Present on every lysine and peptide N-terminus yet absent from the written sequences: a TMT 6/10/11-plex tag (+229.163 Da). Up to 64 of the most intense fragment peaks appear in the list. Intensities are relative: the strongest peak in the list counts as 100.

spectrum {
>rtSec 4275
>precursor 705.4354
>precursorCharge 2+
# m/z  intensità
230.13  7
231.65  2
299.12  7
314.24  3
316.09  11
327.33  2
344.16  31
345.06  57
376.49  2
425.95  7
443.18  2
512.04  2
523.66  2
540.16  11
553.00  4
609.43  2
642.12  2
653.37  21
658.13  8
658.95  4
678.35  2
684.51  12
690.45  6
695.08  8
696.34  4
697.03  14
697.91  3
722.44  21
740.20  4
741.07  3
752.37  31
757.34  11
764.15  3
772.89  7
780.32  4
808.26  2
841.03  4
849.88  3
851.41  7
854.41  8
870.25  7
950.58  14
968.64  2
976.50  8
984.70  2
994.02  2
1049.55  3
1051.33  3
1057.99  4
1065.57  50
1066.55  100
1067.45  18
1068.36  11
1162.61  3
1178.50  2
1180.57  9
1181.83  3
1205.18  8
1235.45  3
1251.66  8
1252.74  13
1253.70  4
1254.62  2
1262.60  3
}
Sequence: NPVLVVVDLGR (prob. 99%)
Elemental formula: C61[13C]4H113N16[15N]O17
Calculated mass: 1408.8605 Da
Precursor error: -3.0 ppm
Protein match: Intermembrane lipid transfer protein VPS13D (VPS13D, Q5THJ4)
Position in protein: 728-738
Residues the ladder does not order: P2-V3
Peak annotations:
- 316.09: a1
- 344.16: b1
- 345.06: y3
- 443.18: y4-17
- 540.16: b3
- 653.37: b4
- 696.34: parent-18(2+)
- 752.37: b5
- 757.34: y7
- 851.41: b6
- 950.58: b7
- 1049.55: y10-17
- 1065.57: b8
- 1066.55: y10
- 1067.45: y10+i
- 1178.50: b9
- 1235.45: b10

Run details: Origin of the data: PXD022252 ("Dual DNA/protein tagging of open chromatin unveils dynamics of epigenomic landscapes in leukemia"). The sample derives from Homo sapiens. Sample conditions: material: nuclear lysate; extract: streptavidin enrichment of biotin-tagged chromatin proteins. Enzymatic digestion was performed using trypsin. Setup: LTQ Orbitrap, CID. Low-resolution MS/MS; allow 0.5 m/z on fragment masses.